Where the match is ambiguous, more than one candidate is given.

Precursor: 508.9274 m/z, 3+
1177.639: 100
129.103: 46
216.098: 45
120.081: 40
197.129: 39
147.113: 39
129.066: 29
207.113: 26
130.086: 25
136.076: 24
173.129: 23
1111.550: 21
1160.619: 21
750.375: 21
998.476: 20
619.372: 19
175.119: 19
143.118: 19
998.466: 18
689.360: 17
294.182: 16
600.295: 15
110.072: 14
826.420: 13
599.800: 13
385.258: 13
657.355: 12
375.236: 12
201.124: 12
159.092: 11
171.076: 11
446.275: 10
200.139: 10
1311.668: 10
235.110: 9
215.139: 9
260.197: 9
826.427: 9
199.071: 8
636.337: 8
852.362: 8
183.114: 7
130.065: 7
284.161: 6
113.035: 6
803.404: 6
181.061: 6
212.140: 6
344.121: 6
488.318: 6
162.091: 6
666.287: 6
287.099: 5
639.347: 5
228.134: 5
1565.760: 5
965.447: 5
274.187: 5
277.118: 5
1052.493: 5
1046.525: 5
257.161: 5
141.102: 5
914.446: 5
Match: [Carbamidomethyl]-AKFEELNNDLFK - 55%; else AKFE[Carbamidomethyl]ELNNDLFK - 10%; else AKFEE[Carbamidomethyl]LNNDLFK - 10%; else AK[Carbamidomethyl]FEELNNDLFK - 5%; else something else - 20%
Localization is not certain.
Observed mass: 1523.760 Da
Fragment assignments (top candidate): 147.113 = y1, 294.182 = y2, 636.337 = y5, 750.375 = y6, 129.066 = b1, 257.161 = b2, 129.103 = y1-H2O, 130.086 = y1-NH3, 120.081 = b2-H2O²⁺

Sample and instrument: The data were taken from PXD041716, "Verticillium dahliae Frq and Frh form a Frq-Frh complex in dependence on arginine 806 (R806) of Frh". The sample was obtained from Verticillium dahliae JR2. Experimental condition: strain: JR2; material: mycelium; medium: simulated xylem medium; time: 2 days; extract: GFP pull-down eluate. The enzyme used for digestion was trypsin. Data were collected on Q Exactive HF. Charge deconvolution was applied to those fragments whose charge was readable.